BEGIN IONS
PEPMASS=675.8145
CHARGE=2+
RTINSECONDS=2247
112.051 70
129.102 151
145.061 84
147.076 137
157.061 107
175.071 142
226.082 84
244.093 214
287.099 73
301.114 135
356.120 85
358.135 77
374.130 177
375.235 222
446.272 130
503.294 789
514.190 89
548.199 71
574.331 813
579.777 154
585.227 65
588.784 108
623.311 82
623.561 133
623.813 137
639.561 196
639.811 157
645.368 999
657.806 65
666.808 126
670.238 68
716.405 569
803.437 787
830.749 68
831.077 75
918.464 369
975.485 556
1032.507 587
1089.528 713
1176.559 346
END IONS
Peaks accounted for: 375.235 = y3 +SRL | 446.272 = y4 +A | 503.294 = y5 +G | 574.331 = y6 +A | 645.368 = y7 +A | 716.405 = y8 +A | 803.437 = y9 +S | 918.464 = y10 +D | 975.485 = y11 +G | 1032.507 = y12 +G | 1089.528 = y13 +G | 1176.559 = y14 +S | 588.784 = y14^2 | 175.071 = b2 +SS | 548.199 = b7 | 579.777 = y14-H2O^2 | 157.061 = b2-H2O | 244.093 = b3-H2O | 301.114 = b4-H2O | 358.135 = b5-H2O | 147.076 = a2 | 666.808 = parent-H2O^2 | 145.061 = int SG | 287.099 = int GGGD
Matches:
- SSSGGGDSAAAGASRL | 99%
Modifications: none | Error: -2.0 ppm | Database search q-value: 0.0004 | From protein: Glycine dehydrogenase (decarboxylating), mitochondrial (GLDC, P23378) | Position in protein: 37-52 | Species: Homo sapiens | Stretches of unproven order: S14-L16

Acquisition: Sample origin: Homo sapiens. Experimental condition: extract: HLA-I bound peptides (immunoprecipitation). No protease digestion was performed before the peptides were measured. Acquisition: HCD on Orbitrap Fusion Lumos.